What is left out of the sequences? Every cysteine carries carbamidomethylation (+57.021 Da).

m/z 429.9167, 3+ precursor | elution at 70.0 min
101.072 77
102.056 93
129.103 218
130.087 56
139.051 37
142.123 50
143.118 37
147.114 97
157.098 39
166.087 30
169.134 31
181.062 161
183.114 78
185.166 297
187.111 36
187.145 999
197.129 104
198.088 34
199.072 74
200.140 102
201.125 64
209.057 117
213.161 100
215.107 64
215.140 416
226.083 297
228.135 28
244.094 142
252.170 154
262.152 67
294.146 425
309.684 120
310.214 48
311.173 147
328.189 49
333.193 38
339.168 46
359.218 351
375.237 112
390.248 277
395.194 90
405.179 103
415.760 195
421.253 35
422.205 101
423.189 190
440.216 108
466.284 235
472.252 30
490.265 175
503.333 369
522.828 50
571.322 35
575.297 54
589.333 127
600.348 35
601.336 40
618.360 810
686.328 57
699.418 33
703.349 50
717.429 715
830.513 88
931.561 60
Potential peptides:
1. ENITIVDISRK, very strong
Modified residues: none
Molecular formula: C55H98N16O19
Precursor error: +6.9 ppm
Share of listed intensity explained: 73%
Species: Homo sapiens
Peaks accounted for: 102.056 is a1, 129.103 is y1-H2O, 130.087 is y1-NH3, 147.114 is y1, 183.114 is int IS-H2O, 185.166 is int IV-CO, 187.145 is int IT-CO, 197.129 is int IT-H2O, 200.140 is int NI-CO, 201.125 is int IS, 213.161 is int IV, 215.140 is int IT, 226.083 is b2-H2O, 228.135 is int NI, 244.094 is b2, 252.170 is y4^2, 309.684 is y5^2, 328.189 is int IVD, 339.168 is b3-H2O, 359.218 is y6^2, 390.248 is y3, 415.760 is y7^2, 440.216 is b4-H2O, 466.284 is y8^2, 472.252 is int DISR, 503.333 is y4, 522.828 is y9^2, 571.322 is b10^2, 600.348 is y5-H2O, 601.336 is y5-NH3, 618.360 is y5, 699.418 is y6-H2O, 717.429 is y6, 830.513 is y7, 931.561 is y8

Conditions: Biological source: Homo sapiens. Recorded for this sample: method: Q Exactive, LC-MS/MS. Cleaved with trypsin. Note that fragmentation was by HCD.